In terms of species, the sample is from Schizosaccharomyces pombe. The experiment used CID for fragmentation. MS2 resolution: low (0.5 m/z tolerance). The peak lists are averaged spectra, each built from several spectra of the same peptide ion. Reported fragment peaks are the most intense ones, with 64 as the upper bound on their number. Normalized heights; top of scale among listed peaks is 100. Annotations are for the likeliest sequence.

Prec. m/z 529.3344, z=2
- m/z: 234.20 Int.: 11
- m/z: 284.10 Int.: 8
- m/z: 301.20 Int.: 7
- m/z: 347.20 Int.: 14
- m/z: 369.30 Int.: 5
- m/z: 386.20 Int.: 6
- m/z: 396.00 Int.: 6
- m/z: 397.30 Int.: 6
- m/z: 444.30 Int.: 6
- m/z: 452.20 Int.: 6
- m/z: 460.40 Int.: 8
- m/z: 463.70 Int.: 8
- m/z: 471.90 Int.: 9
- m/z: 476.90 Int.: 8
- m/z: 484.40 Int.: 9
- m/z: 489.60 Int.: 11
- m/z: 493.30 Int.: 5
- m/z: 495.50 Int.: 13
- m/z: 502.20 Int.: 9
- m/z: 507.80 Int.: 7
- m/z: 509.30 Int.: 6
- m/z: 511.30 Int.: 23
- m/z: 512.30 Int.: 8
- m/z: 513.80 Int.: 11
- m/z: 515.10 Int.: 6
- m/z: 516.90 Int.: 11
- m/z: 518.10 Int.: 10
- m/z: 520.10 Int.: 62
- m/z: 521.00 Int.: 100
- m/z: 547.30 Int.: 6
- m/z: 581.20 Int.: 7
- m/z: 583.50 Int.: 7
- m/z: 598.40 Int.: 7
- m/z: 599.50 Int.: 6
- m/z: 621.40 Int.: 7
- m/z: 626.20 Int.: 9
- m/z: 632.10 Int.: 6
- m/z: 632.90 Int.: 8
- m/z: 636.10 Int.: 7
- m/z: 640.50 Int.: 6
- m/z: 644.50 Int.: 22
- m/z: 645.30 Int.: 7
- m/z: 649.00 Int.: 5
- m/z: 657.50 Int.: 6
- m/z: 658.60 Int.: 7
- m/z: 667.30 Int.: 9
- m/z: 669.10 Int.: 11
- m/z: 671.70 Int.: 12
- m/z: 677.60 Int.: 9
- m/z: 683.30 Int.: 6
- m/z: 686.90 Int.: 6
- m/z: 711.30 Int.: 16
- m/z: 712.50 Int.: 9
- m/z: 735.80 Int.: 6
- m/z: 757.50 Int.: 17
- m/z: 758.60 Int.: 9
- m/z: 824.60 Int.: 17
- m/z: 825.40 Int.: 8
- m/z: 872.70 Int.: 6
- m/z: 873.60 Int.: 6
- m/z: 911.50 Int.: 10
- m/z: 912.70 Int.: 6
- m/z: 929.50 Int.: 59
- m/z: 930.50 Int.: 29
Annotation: 234.20 y2 +SK | 347.20 y3 +L | 460.40 y4 +I | 644.50 y6 +IA | 757.50 y7 +I | 929.50 y9 +GD | 301.20 b3 +KGD | 598.40 b6 +IIA | 711.30 b7 +I | 824.60 b8 +L | 911.50 b9 +S | 284.10 b3-NH3 | 397.30 b4-NH3 | 509.30 b5-H2O | 386.20 a4 | 520.10 prec-H2O^2+ | 758.60 y7 M+1 | 825.40 b8 M+1 | 930.50 y9 M+1
Call: KGDIIAILSK [0.99]
Modified residues: none
Share of listed intensity explained: 41%
Cleavages seen: 7 of 9
Protein's organism: Schizosaccharomyces pombe
Residues the ladder does not order: G2-D3, I5-A6